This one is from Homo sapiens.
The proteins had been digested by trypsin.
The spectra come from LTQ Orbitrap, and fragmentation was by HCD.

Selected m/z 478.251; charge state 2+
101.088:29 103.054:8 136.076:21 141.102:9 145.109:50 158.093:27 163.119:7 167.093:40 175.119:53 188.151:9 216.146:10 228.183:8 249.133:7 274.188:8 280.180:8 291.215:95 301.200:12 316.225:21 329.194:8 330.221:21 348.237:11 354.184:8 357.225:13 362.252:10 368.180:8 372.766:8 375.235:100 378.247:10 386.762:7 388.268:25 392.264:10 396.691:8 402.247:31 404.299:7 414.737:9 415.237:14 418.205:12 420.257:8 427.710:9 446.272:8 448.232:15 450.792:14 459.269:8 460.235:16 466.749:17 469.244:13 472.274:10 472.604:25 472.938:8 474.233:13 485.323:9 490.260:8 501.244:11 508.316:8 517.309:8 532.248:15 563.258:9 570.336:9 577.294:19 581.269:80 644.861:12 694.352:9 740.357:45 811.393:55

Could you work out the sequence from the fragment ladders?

The 2+ precursor ion, m/z 478.251, has neutral mass 954.487 Da.

Take water plus a proton (19.018) as the start and read the y series from the C-terminus:
y1 175.119: +156.101 = R
y3 375.235: +200.116 = a gap, perhaps L/I + S, or T + V
y4 490.260: +115.025 = D
y5 577.294: +87.034 = S
y6 740.357: +163.063 = Y
Delta (MH+ - last y): 215.14 = A with the terminal +144.10

Series: b; read from: N-terminus; start: a proton (1.007):
b1 216.146: +215.139 = A with the terminal +144.10
b 581.269: +365.123 = a stretch that the mass alone does not identify
b 694.352: +113.083 = L/I
The whole peptide (MH+ - H2O) lies 243.13 above the last b ion, matching a gap, perhaps R + S

Joining the ladders at b 694.352 and y 175.119: 87.03 = S

The match is [iTRAQ4plex]-AYSDLSR (calculated mass 954.489 Da). The masses do not tell L from I, so that choice is not read from the ladders.

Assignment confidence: firm, 99%
Peak labels: 375.235 y3, 581.269 b4, 175.119 y1, 145.109 tag ion, 740.357 y6, 158.093 y1-NH3, 136.076 immonium Y, 577.294 y5, 448.232 b3-H2O, 357.225 y3-H2O, 469.244 precursor-H2O++, 216.146 b1, 694.352 b5, 188.151 a1, 563.258 b4-H2O, 490.260 y4